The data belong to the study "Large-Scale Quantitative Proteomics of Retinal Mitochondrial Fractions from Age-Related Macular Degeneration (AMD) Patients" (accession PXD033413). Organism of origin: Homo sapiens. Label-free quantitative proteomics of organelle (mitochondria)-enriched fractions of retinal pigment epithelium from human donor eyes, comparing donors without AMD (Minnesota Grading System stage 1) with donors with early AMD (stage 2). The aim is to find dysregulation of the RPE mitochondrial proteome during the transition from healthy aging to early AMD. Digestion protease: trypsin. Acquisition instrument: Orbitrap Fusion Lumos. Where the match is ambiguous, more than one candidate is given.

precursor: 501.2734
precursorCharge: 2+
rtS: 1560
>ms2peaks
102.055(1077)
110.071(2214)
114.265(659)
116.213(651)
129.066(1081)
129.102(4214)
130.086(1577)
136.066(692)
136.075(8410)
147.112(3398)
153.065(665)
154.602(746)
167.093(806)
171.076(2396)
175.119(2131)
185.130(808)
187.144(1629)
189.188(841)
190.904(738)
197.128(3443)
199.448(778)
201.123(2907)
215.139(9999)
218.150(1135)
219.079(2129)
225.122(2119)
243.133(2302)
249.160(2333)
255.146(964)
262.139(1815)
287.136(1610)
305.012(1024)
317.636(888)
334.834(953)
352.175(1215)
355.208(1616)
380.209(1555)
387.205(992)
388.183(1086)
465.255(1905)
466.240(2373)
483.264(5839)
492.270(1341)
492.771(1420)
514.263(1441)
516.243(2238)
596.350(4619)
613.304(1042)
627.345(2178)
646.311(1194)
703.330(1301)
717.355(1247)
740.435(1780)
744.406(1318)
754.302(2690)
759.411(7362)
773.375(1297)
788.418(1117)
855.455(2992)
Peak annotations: 215.14 a(2); 136.08 imm Y; 759.41 y(6); 483.26 y(4); 596.35 y(5); 129.10 y(1)-H2O; 147.11 y(1); 201.12 y(2)-NH3; 466.24 y(4)-NH3; 243.13 b(2); 110.07 imm H; 225.12 b(2)-H2O; 465.26 y(4)-H2O; 355.21 y(3); 130.09 y(1)-NH3; 380.21 y(6)²⁺; 492.77 prec-H2O²⁺ iso1; 492.27 prec-H2O²⁺; 218.15 y(2); 388.18 b(3)-H2O; 102.06 a(1)
Suggested sequence: ELYIQHAK
Confidence in the match: 99%
Modified residues: none | Monoisotopic mass: 1000.5342 Da | Precursor mass error: -1.9 ppm | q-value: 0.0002 | From protein: Transcription factor A, mitochondrial (TFAM, Q00059) | Precursor neutral mass: 1000.532 Da | Order not fixed by the main ion series: E1-L2